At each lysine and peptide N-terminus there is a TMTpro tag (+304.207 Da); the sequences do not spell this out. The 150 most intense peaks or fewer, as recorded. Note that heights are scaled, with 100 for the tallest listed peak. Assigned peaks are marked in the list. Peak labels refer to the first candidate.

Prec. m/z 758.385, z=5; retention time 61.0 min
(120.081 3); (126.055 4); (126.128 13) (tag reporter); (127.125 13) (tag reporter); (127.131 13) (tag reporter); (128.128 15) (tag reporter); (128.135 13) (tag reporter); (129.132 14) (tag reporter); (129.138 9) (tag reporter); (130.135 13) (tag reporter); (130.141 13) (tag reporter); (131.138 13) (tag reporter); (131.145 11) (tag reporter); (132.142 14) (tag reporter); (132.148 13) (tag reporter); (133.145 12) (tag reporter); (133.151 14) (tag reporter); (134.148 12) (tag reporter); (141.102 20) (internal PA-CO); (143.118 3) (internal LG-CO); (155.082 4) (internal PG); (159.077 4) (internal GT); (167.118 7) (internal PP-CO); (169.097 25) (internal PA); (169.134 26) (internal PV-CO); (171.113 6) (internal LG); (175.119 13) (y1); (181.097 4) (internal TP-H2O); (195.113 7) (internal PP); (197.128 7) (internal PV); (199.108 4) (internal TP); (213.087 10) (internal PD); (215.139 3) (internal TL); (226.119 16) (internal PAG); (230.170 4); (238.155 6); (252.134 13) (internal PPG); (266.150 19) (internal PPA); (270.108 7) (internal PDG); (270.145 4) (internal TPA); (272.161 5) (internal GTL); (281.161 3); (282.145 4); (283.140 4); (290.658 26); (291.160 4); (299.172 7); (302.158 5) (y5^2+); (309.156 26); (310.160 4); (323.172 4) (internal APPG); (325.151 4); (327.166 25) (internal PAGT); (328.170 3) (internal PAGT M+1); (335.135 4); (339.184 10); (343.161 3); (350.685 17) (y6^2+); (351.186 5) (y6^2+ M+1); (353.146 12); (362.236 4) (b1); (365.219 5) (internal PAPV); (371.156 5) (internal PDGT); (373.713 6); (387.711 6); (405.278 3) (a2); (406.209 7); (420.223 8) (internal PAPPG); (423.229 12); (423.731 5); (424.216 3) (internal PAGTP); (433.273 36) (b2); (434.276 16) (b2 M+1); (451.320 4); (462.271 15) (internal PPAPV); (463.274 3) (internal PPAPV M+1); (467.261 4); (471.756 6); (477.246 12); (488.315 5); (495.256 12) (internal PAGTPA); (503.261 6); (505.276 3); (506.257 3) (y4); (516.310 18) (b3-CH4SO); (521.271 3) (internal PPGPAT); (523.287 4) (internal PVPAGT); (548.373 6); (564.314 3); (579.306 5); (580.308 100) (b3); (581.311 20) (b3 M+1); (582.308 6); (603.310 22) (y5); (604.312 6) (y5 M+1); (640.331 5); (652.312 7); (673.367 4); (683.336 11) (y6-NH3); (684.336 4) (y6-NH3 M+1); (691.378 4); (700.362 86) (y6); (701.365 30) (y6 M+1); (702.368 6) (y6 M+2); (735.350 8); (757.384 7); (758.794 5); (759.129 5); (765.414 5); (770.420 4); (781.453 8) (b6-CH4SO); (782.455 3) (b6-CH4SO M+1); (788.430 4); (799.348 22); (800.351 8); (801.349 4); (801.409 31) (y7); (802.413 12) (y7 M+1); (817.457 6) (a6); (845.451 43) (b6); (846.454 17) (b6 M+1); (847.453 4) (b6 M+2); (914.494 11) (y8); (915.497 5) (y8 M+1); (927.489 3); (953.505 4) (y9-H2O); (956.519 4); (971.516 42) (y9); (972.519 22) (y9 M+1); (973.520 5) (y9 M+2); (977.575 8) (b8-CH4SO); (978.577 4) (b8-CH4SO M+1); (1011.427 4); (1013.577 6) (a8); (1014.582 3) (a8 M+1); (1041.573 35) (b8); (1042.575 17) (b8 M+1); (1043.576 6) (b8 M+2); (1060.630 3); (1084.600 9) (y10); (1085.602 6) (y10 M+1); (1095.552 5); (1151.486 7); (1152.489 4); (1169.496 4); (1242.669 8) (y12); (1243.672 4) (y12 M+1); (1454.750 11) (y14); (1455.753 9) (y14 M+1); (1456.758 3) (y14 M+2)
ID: GAM[Oxidation]PPAPVPAGTPAPPGPATMM[Oxidation]PDGTLGLTPPTTER
Reliability: 50%
Not ruled out: GAM[Oxidation]PPAPVPAGTPAPPGPATM[Oxidation]MPDGTLGLTPPTTER (prob. 40%)
Protein match: Non-POU domain-containing octamer-binding protein (NONO, Q15233)

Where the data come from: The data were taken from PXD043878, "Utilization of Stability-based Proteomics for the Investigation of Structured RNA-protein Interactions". Sample: Homo sapiens. Sample conditions: strain: LNCaP; material: nuclear lysate. Protein digestion was performed with trypsin. Instrument: Orbitrap Exploris 480, HCD.